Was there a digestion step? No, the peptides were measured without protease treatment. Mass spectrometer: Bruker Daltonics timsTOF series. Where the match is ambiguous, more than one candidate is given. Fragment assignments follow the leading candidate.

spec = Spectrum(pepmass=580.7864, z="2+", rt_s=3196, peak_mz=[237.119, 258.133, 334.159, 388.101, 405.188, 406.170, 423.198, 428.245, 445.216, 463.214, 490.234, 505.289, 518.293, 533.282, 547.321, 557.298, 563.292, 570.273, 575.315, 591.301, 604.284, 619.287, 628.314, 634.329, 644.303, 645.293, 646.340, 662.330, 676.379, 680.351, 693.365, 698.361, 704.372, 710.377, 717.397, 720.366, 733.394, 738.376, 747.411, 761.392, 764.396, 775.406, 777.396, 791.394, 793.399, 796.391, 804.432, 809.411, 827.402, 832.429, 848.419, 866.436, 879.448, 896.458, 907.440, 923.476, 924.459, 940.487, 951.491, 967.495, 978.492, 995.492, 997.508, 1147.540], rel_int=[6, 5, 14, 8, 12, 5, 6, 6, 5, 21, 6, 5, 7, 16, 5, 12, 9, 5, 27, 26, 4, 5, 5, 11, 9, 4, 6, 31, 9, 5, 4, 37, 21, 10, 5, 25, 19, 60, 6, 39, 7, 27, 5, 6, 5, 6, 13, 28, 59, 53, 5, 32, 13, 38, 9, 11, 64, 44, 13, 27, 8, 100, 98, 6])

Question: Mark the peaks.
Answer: 995.492 b8, 997.508 y8, 924.459 b7, 738.376 b6, 827.402 y6, 940.487 y7, 896.458 a7, 698.361 y5, 967.495 a8, 591.301 b5, 720.366 b6-H2O, 463.214 b4, 533.282 int KFWA, 405.188 y3-H2O, 710.377 a6, 907.440 b7-NH3, 518.293 int LEKF, 428.245 int GLEK, 423.198 y3, 237.119 y2, 570.273 y4

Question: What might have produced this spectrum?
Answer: YGLEKFWAF, secure, 99%

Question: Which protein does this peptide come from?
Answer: La-related protein 1 (LARP1, Q6PKG0), residues 988 to 996.